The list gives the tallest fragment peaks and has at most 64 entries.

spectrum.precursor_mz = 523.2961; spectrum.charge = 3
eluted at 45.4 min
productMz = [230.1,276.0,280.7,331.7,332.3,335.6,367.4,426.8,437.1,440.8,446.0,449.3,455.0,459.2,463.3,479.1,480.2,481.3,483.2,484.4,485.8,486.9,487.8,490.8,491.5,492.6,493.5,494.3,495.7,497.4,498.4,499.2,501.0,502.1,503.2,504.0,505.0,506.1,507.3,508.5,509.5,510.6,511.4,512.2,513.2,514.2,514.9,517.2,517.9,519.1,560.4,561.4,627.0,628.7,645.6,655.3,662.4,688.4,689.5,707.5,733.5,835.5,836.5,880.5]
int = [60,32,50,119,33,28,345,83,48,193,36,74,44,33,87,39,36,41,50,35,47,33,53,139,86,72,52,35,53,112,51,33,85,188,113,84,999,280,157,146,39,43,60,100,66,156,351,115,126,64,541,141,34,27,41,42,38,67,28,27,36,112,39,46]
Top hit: (+229.16)-GTHHAFQPSK(+229.16)
Reliability: 98%
PTMs: a TMT 6/10/11-plex tag on the N-terminus and a TMT 6/10/11-plex tag on K10 | Mass error: -0.5 ppm | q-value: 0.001 | From protein: Ubiquitin carboxyl-terminal hydrolase 19 (USP19, O94966) | Species: Homo sapiens | Order not fixed by the main ion series: G1-H4, S9-K10
Peak assignments: b4^2 331.7, b5^2 367.4, b6^2 440.8, y2 463.3, a3 497.4, b7^2 505.0, y3 560.4, y3 M+1 561.4, b4 662.4, y4 688.4, y4 M+1 689.5, b5 733.5, y5 835.5, y5 M+1 836.5, b6 880.5

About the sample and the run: In terms of species, the sample is from Homo sapiens. Proteins were digested with trypsin. The measurements used Orbitrap Fusion as the mass spectrometer and CID for fragmentation. Expect fragment mass errors of up to 0.5 m/z.